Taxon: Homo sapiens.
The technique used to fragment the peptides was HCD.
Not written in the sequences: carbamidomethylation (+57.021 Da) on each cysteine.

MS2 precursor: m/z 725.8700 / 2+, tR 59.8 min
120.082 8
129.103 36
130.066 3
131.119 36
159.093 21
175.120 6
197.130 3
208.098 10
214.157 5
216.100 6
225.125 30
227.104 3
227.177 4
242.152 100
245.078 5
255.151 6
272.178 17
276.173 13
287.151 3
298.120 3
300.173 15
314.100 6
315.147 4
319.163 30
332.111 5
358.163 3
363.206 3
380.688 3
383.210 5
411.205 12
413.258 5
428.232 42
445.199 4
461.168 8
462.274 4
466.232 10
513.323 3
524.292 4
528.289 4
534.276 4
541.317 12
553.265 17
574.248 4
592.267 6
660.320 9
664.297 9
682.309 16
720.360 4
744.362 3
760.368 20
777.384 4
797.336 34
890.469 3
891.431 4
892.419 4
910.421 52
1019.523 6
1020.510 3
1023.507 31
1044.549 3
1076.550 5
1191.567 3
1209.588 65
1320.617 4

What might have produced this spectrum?
1) LQWLLDESFKGD (0.99)

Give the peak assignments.
y3 319.163
y4 466.232
y5 553.265
y6 682.309
y7 797.336
y8 910.421
y9 1023.507
y10 1209.588
b2 242.152
b3 428.232
b4 541.317
y6-H2O 664.297
y10-H2O 1191.567
y11-NH3 1320.617
y11-H2O++ 660.320
b2-NH3 225.125
b3-NH3 411.205
b4-NH3 524.292
a2 214.157
a4 513.323
int(LL) 227.177
int(DE) 245.078
int(WL-CO) 272.178
int(FK) 276.173
int(QW-CO) 287.151
int(WL) 300.173
int(DES-H2O) 314.100
int(QW) 315.147
int(DES) 332.111
int(LDE) 358.163
int(SFK) 363.206
int(WLL) 413.258
int(LDES) 445.199
int(WLLD) 528.289
imm F 120.082
imm W 159.093

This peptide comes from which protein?
Endoplasmic reticulum aminopeptidase 1 (ERAP1, Q9NZ08), residues 814 to 825.

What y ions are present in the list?
y3, y4, y5, y6, y7, y8, y9 and y10.

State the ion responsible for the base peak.
mz=242.152; ion=b2; description=the first 2 residues (LQ), charge 1+

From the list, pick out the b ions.
b2, b3 and b4.